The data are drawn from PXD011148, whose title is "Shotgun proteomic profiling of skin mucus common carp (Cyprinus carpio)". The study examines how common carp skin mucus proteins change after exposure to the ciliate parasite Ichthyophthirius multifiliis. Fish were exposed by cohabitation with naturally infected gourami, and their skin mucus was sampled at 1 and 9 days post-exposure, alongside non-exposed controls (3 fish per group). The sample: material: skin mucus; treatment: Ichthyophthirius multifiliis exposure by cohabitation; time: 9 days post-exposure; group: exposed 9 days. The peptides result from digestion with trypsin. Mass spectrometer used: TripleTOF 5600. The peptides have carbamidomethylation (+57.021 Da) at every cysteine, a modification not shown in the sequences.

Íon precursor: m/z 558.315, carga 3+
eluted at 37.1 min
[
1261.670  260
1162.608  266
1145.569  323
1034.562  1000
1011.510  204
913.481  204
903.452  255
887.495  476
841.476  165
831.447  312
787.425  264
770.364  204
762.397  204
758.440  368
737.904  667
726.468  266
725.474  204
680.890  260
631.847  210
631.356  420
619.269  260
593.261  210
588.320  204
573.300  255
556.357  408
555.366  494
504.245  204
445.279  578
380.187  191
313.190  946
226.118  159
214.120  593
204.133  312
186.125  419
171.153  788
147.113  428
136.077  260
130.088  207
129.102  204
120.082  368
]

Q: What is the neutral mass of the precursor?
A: First m/z − 1.00728, then × 3: 1671.923 Da.

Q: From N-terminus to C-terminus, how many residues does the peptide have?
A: Its length is 16 residues.

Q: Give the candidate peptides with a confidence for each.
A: VVNVVQFEANKGAIGK 99%

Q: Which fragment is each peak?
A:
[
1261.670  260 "y12"
1162.608  266 "y11"
1145.569  323 "unassigned"
1034.562  1000 "y10"
1011.510  204 "unassigned"
913.481  204 "unassigned"
903.452  255 "unassigned"
887.495  476 "y9"
841.476  165 "unassigned"
831.447  312 "unassigned"
787.425  264 "y15²⁺"
770.364  204 "unassigned"
762.397  204 "unassigned"
758.440  368 "y8"
737.904  667 "y14²⁺"
726.468  266 "unassigned"
725.474  204 "unassigned"
680.890  260 "y13²⁺"
631.847  210 "unassigned"
631.356  420 "y12²⁺"
619.269  260 "unassigned"
593.261  210 "unassigned"
588.320  204 "unassigned"
573.300  255 "y11-NH3²⁺"
556.357  408 "unassigned"
555.366  494 "unassigned"
504.245  204 "int(VQFE)"
445.279  578 "y5"
380.187  191 "unassigned"
313.190  946 "b3"
226.118  159 "unassigned"
214.120  593 "int(VN)"
204.133  312 "y2"
186.125  419 "y2-H2O"
171.153  788 "unassigned"
147.113  428 "y1"
136.077  260 "unassigned"
130.088  207 "y1-NH3"
129.102  204 "y1-H2O"
120.082  368 "imm(F)"
]

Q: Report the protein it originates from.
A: Glycine--tRNA ligase (gars1, A0A9R0AR36), residues 503 to 518 (shared; other genes: 1).

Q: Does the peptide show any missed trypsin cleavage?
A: 1 left uncut: after K11.

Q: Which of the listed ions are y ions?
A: y1, y2, y5, y8, y9, y10, y11, y12, y13, y14 and y15.